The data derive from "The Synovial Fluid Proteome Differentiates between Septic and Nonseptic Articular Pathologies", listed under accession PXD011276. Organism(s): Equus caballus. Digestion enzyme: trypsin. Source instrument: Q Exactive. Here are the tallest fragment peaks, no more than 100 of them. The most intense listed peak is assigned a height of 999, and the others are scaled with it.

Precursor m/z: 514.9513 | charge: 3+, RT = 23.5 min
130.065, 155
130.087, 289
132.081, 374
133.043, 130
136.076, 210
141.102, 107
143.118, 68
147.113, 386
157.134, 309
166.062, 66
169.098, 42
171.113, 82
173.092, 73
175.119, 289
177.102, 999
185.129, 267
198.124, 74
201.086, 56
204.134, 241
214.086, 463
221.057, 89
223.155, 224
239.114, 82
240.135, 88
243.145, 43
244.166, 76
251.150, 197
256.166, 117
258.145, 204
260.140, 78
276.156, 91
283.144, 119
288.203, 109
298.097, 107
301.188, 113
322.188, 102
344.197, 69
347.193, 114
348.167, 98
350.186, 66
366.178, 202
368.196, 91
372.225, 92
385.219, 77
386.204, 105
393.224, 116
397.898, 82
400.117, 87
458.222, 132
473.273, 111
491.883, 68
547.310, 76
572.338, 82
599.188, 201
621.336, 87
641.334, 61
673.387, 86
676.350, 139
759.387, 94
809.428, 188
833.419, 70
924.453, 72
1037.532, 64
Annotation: 147.113 y1, 157.134 a2, 130.087 y1-NH3, 185.129 b2, 258.145 y2-NH3, 366.178 int HID, 809.428 y7, 256.166 b3, 393.224 int AAIH, 386.204 y3-NH3, 322.188 int AIH, 385.219 y3-H2O, 924.453 y8, 1037.532 y9, 641.334 y5
First choice: IAAIHIDPATHQQK
ID confidence: 0.99
Mods: none | Formula: C68H111N21O20 | Theoretical neutral mass: 1541.8314 Da | Error: +0.4 ppm | Share of listed intensity explained: 28% | Bonds covered: 7 of 13 | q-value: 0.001 | Protein: Fatty acid synthase (FASN, F7DDN1) | Organism: Equus caballus | Observed mass: 1541.832 Da